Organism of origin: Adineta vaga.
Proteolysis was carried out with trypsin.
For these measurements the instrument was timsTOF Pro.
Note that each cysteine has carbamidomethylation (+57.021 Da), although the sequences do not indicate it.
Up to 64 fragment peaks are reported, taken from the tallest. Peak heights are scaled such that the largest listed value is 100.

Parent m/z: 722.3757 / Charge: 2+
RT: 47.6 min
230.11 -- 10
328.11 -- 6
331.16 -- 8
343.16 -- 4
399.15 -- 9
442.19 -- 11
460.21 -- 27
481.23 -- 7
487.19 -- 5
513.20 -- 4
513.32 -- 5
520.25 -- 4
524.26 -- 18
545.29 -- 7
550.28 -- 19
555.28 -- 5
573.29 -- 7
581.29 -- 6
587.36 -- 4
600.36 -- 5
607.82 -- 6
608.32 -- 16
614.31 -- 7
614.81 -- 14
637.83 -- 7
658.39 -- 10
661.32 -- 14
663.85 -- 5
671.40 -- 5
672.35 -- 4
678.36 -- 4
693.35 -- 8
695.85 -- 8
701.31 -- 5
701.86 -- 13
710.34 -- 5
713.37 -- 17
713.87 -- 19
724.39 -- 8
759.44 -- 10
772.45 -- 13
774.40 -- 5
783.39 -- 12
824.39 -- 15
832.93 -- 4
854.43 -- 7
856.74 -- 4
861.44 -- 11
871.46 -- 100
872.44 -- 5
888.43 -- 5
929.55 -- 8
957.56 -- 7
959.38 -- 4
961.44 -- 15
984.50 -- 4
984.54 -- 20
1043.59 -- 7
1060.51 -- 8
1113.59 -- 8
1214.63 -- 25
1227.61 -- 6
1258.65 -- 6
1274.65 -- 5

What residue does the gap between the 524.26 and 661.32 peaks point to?
Observed difference: 137.06. Matching residue: histidine (H). Residue mass: 137.06.

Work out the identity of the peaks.
y3: 524.26
y4: 661.32
y5: 774.40
y6: 871.46
y7: 984.54
y8: 1113.59
y9: 1214.63
y9^2+: 607.82
b2: 230.11
b3: 331.16
b4: 460.21
b5: 573.29
y6-NH3: 854.43
b4-H2O: 442.19
b5-H2O: 555.28
a5: 545.29
precursor-H2O^2+: 713.37
precursor-NH3^2+: 713.87

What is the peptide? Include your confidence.
TQTEIPIHWYR
Probability: 99%

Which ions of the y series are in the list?
y3, y4, y5, y6, y7, y8 and y9.

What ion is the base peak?
The signal at m/z 871.46 is annotated y6: the last 6 residues (PIHWYR), charge 1+.

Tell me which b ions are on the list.
b2, b3, b4 and b5.

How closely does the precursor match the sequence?
The m/z should be 722.3726 in theory, so the error is +4.3 ppm.